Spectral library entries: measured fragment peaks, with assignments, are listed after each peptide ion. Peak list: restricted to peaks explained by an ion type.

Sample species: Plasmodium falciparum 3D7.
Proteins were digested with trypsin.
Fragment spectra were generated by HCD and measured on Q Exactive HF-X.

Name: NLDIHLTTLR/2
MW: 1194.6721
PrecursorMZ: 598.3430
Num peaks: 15
86.097 100 immonium L/I
87.056 8 a_1
88.040 6 immonium D
200.140 27 a_2
228.135 27 b_2
343.162 13 b_3
370.725 10 y_6 2+
427.267 4 y_7 2+
456.244 3 b_4
484.780 5 y_8 2+
490.301 9 y_4
603.385 20 y_5
740.444 20 y_6
853.523 6 y_7
968.552 15 y_8
Assignment confidence: near certain, 99%

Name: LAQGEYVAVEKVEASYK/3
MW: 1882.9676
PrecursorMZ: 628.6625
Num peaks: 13
136.076 100 immonium Y
157.134 68 a_2
353.181 46 b_4-NH3
468.245 22 y_4
562.310 37 y_10 2+
786.404 38 y_14 2+
824.457 27 y_7
841.914 17 y_15-NH3 2+
953.499 42 y_8
1052.563 28 y_9
1123.598 57 y_10
1222.655 20 y_11
1385.718 9 y_12
Assignment confidence: near certain, 99%